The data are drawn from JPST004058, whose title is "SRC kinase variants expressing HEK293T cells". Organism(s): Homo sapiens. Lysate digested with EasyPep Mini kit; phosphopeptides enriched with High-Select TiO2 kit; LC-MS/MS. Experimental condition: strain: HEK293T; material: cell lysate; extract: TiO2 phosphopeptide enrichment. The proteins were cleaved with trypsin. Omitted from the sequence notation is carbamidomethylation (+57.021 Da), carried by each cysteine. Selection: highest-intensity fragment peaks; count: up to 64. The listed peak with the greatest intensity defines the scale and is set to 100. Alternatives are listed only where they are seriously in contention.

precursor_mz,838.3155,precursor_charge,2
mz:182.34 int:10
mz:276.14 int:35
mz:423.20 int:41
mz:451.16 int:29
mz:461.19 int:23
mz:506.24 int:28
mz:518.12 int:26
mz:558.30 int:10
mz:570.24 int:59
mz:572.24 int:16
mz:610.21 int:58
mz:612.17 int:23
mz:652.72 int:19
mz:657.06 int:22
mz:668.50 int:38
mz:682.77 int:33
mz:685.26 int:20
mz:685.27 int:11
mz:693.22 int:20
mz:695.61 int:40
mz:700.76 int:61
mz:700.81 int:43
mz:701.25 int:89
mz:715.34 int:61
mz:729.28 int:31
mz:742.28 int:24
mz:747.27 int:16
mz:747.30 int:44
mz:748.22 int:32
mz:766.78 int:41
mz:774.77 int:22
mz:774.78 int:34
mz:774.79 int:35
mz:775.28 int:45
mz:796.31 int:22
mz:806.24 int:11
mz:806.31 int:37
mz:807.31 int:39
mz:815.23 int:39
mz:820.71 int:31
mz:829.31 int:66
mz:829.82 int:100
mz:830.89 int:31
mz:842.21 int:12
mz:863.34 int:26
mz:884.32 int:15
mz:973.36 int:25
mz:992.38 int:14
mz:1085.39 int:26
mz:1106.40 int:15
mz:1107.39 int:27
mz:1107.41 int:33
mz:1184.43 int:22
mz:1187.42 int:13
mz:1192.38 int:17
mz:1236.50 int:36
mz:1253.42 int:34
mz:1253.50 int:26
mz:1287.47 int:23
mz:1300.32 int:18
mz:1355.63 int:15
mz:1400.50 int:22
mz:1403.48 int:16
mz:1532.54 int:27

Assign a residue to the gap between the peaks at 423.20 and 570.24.
The spacing comes out at 147.04. That corresponds to methionine (M) with oxidation, residue mass 147.04.

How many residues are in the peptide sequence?
Number of residues: 13.

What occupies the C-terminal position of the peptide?
Lysine (K)

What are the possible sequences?
GAFFM(+15.99)DEDEEVY(+79.97)K 99%

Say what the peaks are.
* 747.30 = y5
* 1106.40 = y8
* 1253.42 = y9
* 1400.50 = y10
* 700.76 = y10++
* 276.14 = b3
* 423.20 = b4
* 570.24 = b5
* 685.27 = b6
* 1187.42 = b10
* 729.28 = y5-H2O
* 973.36 = y7-H2O
* 506.24 = b5-CH4SO
* 796.31 = b7-H2O
* 806.31 = precursor-CH4SO++
* 829.31 = precursor-H2O++
* 829.82 = precursor-NH3++

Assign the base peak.
The ion at m/z 829.82 is precursor-NH3++, corresponding to the whole peptide after loss of ammonia.

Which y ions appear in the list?
y5, y8, y9 and y10.

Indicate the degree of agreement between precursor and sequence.
From the calculated m/z, 838.3153, an error of +0.2 ppm follows.

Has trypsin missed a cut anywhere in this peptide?
None present.